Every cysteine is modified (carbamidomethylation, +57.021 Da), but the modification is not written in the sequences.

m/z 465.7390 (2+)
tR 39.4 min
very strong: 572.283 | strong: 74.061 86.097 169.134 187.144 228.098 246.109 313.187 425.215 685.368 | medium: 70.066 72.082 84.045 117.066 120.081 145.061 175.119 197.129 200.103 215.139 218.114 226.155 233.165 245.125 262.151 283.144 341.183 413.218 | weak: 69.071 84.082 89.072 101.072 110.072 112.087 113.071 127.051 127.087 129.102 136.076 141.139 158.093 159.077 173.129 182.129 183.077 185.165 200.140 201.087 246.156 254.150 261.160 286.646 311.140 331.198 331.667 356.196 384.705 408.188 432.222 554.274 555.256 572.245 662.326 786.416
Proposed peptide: SGTIFYSR (prob. 0.99)
Modifications: none
Molecular formula: C42H63N11O13
Intensity explained: 75%
Bond coverage: 6 of 7
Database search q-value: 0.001
Observed mass: 929.463 Da
Cleavage: one end was not made by the enzyme
Fragment ions: y1 at 175.119, y2 at 262.151, y3 at 425.215, y4 at 572.283, y4^2 at 286.646, y5 at 685.368, y6 at 786.416, b2 at 145.061, b3 at 246.109, y1-NH3 at 158.093, y2-NH3 at 245.125, y3-NH3 at 408.188, y4-H2O at 554.274, y4-NH3 at 555.256, y6-H2O^2 at 384.705, y7-H2O^2 at 413.218, b2-H2O at 127.051, b3-H2O at 228.098, b4-H2O at 341.183, a2 at 117.066, a3 at 218.114, internal GT at 159.077, internal TI-CO at 187.144, internal TI-H2O at 197.129, internal TI at 215.139, internal IF-CO at 233.165, internal IF at 261.160, internal FY-CO at 283.144, internal FY at 311.140, imm. T at 74.061, imm. L/I at 86.097, imm. R-NH3 at 112.087, imm. F at 120.081, imm. Y at 136.076

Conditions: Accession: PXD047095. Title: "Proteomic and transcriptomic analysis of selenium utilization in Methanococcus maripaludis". The sample was sourced from Methanococcus maripaludis. The study asks which genes and proteins of the methanogenic archaeon Methanococcus maripaludis respond to selenium supply. Five replicate cultures grown with selenite (culture 0) were serially passaged eight times in selenium-free medium (cultures 1 to 8), and the proteome and transcriptome of selenium-adequate and selenium-depleted cells were compared. Selenium sources and putative transporter mutants were further tested with a reporter strain. Sample details: strain: JJ (DSM 2067); genome: CP026606; material: cells; medium: McSe medium. Digestion: trypsin. Spectra were recorded on Q Exactive using HCD fragmentation.